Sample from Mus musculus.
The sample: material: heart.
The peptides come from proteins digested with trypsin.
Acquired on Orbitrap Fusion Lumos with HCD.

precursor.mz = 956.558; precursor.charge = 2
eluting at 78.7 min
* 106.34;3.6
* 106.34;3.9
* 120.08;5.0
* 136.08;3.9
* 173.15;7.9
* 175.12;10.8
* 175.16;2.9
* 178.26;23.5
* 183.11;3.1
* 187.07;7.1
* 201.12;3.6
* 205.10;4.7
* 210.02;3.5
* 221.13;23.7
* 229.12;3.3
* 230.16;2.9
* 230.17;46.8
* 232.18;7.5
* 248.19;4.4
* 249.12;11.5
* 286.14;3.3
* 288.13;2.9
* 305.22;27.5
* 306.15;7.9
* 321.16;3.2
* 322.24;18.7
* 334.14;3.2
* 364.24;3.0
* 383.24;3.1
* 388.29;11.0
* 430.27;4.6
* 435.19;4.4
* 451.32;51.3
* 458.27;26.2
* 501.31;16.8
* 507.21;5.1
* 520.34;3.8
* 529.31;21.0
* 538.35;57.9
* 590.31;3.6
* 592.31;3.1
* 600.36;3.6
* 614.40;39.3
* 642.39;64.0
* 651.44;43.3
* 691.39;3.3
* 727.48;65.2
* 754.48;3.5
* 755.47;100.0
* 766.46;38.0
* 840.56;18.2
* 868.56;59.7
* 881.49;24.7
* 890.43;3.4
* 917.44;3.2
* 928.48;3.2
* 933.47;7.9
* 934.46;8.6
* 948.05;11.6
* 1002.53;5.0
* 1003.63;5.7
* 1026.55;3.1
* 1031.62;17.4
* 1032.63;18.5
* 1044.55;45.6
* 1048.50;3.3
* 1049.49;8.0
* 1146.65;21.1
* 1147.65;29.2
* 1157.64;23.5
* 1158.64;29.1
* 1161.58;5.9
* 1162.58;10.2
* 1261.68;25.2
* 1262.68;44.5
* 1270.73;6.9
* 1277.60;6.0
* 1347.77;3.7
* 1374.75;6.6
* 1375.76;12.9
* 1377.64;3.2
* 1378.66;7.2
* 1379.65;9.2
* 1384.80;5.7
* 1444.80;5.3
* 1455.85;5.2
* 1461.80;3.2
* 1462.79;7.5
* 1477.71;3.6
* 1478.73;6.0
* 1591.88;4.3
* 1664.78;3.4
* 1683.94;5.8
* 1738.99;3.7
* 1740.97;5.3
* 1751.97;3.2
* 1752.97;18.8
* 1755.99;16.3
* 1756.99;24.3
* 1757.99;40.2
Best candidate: [+304.2071]-H[+15.9949]ALIIYDDLSK[+304.2071] - highly likely
Modifications: a TMTpro tag on the N-terminus, oxidation on H1 and a TMTpro tag on K11; Monoisotopic mass: 1911.0963 Da; Bond coverage: 10 of 10; Measured neutral mass: 1911.101 Da; Residues whose order the peaks leave open: none
Peak identities:
mz,ion
136.08,Y immonium
183.11,int. LS-H2O
201.12,int. LS
229.12,int. DL
305.22,cleaved tag
430.27,a(1)
451.32,y(1)
458.27,b(1)
501.31,a(2)
507.21,int. IYDD
520.34,y(2)-H2O
529.31,b(2)
538.35,y(2)
614.40,a(3)
642.39,b(3)
651.44,y(3)
727.48,a(4)
755.47,b(4)
766.46,y(4)
840.56,a(5)
868.56,b(5)
881.49,y(5)
948.05,precursor-NH3^2+
1003.63,a(6)
1026.55,y(6)-H2O
1031.62,b(6)
1032.63,b(6) isotope
1044.55,y(6)
1146.65,b(7)
1147.65,b(7) isotope
1157.64,y(7)
1158.64,y(7) isotope
1261.68,b(8)
1270.73,y(8)
1374.75,b(9)
1461.80,b(10)